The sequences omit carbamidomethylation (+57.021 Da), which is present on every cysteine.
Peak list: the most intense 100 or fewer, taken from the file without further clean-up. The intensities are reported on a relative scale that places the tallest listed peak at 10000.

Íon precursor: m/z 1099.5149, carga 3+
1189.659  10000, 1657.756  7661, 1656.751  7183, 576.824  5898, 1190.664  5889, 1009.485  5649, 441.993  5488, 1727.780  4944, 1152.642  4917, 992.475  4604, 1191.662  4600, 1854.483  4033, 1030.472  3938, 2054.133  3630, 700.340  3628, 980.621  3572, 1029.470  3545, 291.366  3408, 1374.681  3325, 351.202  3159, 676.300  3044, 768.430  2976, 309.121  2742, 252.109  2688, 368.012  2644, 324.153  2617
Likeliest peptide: SLTTGESGYIPSNYVAPSDSIQAEEWYFGK
Certainty: 0.60
Identified fragments: [(351.202, "y3"), (700.340, "y5"), (1009.485, "b10"), (1029.470, "y8"), (1030.472, "y8 iso1"), (1656.751, "y14"), (1657.756, "y14 iso1"), (1727.780, "y15")]

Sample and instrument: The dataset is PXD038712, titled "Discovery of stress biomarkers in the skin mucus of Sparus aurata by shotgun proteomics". The sample was obtained from Sparus aurata. Experimental condition: material: skin mucus; treatment: hypoxia. The protein sample was treated with trypsin for digestion. Measured on Q Exactive.